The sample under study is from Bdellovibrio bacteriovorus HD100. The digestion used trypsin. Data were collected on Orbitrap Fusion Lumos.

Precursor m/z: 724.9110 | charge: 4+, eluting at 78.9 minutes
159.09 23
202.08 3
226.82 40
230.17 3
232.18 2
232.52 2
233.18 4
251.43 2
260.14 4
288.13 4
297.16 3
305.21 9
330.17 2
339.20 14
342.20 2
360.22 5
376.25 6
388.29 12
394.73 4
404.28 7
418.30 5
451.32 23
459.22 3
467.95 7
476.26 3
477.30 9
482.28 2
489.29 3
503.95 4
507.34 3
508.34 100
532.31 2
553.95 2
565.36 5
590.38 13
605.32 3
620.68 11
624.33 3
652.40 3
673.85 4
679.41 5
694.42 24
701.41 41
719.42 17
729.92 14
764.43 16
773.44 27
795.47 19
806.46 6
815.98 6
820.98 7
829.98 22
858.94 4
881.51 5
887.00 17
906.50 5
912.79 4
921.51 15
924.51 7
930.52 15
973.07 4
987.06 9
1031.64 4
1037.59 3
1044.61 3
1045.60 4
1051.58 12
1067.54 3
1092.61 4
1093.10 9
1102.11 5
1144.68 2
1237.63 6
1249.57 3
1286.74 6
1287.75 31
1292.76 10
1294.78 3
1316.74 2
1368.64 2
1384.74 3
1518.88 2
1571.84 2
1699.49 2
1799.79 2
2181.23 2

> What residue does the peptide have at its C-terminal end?
Lysine (K)

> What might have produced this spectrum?
(tmtpro)-ATIESYK(tmtpro)GSINSLETWGK(tmtpro) - 99%

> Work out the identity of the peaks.
159.09 Imm-W, 202.08 int NS, 260.14 int TW-CO, 288.13 int TW, 305.21 tag ion, 330.17 int IES, 339.20 y3-NH3(2+), 376.25 b1, 451.32 y1, 477.30 b2, 508.34 y2, 590.38 b3, 694.42 y3, 701.41 b7(2+), 719.42 b4, 729.92 b8(2+), 764.43 b9-H2O(2+), 773.44 b9(2+), 795.47 y4, 806.46 b5, 820.98 b10-H2O(2+), 829.98 b10(2+), 887.00 b11(2+), 906.50 y5-H2O, 921.51 b12-H2O(2+), 924.51 y5, 930.52 b12(2+), 987.06 b13(2+), 1037.59 y6, 1051.58 b14(2+), 1093.10 b15-H2O(2+), 1102.11 b15(2+)

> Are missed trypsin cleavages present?
1; cleavage was missed after K7.

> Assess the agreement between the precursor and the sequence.
Referenced to the computed m/z of 724.9114, the error is -0.5 ppm.

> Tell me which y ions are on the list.
y1, y2, y3, y4, y5 and y6.